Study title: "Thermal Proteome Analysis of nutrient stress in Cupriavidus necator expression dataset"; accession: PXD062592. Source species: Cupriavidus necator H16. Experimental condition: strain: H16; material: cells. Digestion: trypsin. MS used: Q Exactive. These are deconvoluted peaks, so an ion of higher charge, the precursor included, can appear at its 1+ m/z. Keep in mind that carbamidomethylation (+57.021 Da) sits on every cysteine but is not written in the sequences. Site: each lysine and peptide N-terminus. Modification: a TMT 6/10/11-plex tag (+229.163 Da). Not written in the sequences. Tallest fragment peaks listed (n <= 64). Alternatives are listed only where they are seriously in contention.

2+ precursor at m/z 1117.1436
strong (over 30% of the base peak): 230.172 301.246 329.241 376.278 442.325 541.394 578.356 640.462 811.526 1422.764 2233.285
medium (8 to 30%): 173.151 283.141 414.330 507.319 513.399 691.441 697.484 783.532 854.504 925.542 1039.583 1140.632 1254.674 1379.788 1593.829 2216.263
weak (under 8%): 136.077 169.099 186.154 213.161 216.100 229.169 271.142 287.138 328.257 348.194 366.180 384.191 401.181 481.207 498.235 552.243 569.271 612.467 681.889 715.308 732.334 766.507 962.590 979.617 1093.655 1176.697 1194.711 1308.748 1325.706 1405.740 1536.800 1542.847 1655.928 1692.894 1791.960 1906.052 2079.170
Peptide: VLVVGNPANTNAYIAMK, probability 99%
Elemental formula: C95[13C]8H171N23[15N]2O27S | Matched intensity: 94% | Bonds covered: 16 of 16 | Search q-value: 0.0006 | From protein: Malate dehydrogenase (mdh, Q0K8F5) | Location: 127-143 | Protein's organism: Cupriavidus necator | Neutral mass: 2232.273 Da
Fragment ions: immonium Y (136.077), int(PA) (169.099), int(LV) (213.161), int(NT) (216.100), whole tag (230.172), int(VGN) (271.142), int(NPA) (283.141), int(ANT) (287.138), a1 (301.246), b1 (329.241), int(AYI) (348.194), y1 (376.278), int(PANT) (384.191), int(ANTN) (401.181), a2 (414.330), b2 (442.325), int(PANTN) (498.235), y2 (507.319), a3 (513.399), b3 (541.394), int(PANTNA) (569.271), y3 (578.356), a4 (612.467), b4 (640.462), y4 (691.441), b5 (697.484), a6 (783.532), b6 (811.526), y5 (854.504), y6 (925.542), b8-NH3 (962.590), b8 (979.617), y7 (1039.583), b9 (1093.655), y8 (1140.632), b10-H2O (1176.697), b10 (1194.711), y9 (1254.674), b11 (1308.748), y10 (1325.706), b12 (1379.788), y11-NH3 (1405.740), y11 (1422.764), y12 (1536.800), b13 (1542.847), y13 (1593.829), b14 (1655.928), y14 (1692.894), y15 (1791.960), p (2233.285)